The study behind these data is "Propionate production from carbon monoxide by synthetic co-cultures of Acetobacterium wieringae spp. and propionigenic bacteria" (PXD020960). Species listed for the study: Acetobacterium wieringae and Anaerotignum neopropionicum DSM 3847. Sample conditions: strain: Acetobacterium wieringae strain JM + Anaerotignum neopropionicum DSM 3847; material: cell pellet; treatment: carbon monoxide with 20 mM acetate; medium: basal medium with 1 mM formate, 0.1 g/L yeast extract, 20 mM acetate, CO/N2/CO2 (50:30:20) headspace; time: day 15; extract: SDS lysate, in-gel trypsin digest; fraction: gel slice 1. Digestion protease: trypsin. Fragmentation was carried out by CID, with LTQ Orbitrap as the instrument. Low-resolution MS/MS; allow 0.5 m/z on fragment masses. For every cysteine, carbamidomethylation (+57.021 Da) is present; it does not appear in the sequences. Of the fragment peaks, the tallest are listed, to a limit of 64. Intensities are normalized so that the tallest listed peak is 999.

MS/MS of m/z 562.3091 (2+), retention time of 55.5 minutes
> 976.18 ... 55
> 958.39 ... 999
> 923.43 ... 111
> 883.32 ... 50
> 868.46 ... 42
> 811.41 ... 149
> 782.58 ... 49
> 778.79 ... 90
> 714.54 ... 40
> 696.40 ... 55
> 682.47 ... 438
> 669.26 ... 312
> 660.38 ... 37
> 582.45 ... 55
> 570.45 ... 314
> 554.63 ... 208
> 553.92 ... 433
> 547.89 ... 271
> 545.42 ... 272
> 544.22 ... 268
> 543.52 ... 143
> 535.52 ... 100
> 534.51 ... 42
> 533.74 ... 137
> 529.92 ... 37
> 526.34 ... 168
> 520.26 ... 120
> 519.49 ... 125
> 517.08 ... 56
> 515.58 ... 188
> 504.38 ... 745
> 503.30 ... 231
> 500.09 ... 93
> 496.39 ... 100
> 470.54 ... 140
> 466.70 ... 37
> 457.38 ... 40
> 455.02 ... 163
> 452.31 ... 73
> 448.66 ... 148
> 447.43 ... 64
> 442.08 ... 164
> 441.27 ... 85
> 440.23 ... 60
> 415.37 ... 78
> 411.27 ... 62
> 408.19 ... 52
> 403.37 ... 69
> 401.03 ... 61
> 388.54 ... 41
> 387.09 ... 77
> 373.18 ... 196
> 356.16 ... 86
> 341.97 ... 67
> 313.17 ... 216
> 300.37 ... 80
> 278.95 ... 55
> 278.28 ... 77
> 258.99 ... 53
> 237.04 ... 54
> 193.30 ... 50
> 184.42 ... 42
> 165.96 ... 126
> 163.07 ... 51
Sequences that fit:
1. VIEIVQEFF - 99%
Modified residues: none; Formula: C55H82N10O15; Mass error: +6.7 ppm; Bonds covered: 5 of 8; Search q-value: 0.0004; From protein: Putative cysteine protease YraA (yraA, A0A136WDE8); Residues: 100-108; Organism: Anaerotignum neopropionicum; Observed mass: 1122.604 Da; Order not fixed by the main ion series: V1-I4
Annotation:
> 976.18 ... 55 unknown
> 958.39 ... 999 b8
> 923.43 ... 111 unknown
> 883.32 ... 50 unknown
> 868.46 ... 42 unknown
> 811.41 ... 149 b7
> 782.58 ... 49 unknown
> 778.79 ... 90 unknown
> 714.54 ... 40 unknown
> 696.40 ... 55 unknown
> 682.47 ... 438 b6
> 669.26 ... 312 y5
> 660.38 ... 37 unknown
> 582.45 ... 55 unknown
> 570.45 ... 314 y4
> 554.63 ... 208 unknown
> 553.92 ... 433 unknown
> 547.89 ... 271 unknown
> 545.42 ... 272 unknown
> 544.22 ... 268 unknown
> 543.52 ... 143 unknown
> 535.52 ... 100 unknown
> 534.51 ... 42 unknown
> 533.74 ... 137 unknown
> 529.92 ... 37 unknown
> 526.34 ... 168 a5
> 520.26 ... 120 unknown
> 519.49 ... 125 unknown
> 517.08 ... 56 unknown
> 515.58 ... 188 unknown
> 504.38 ... 745 unknown
> 503.30 ... 231 unknown
> 500.09 ... 93 unknown
> 496.39 ... 100 unknown
> 470.54 ... 140 unknown
> 466.70 ... 37 unknown
> 457.38 ... 40 unknown
> 455.02 ... 163 b4
> 452.31 ... 73 unknown
> 448.66 ... 148 unknown
> 447.43 ... 64 unknown
> 442.08 ... 164 y3
> 441.27 ... 85 unknown
> 440.23 ... 60 unknown
> 415.37 ... 78 unknown
> 411.27 ... 62 unknown
> 408.19 ... 52 unknown
> 403.37 ... 69 unknown
> 401.03 ... 61 unknown
> 388.54 ... 41 unknown
> 387.09 ... 77 unknown
> 373.18 ... 196 unknown
> 356.16 ... 86 unknown
> 341.97 ... 67 unknown
> 313.17 ... 216 y2
> 300.37 ... 80 unknown
> 278.95 ... 55 unknown
> 278.28 ... 77 unknown
> 258.99 ... 53 unknown
> 237.04 ... 54 unknown
> 193.30 ... 50 unknown
> 184.42 ... 42 unknown
> 165.96 ... 126 y1
> 163.07 ... 51 unknown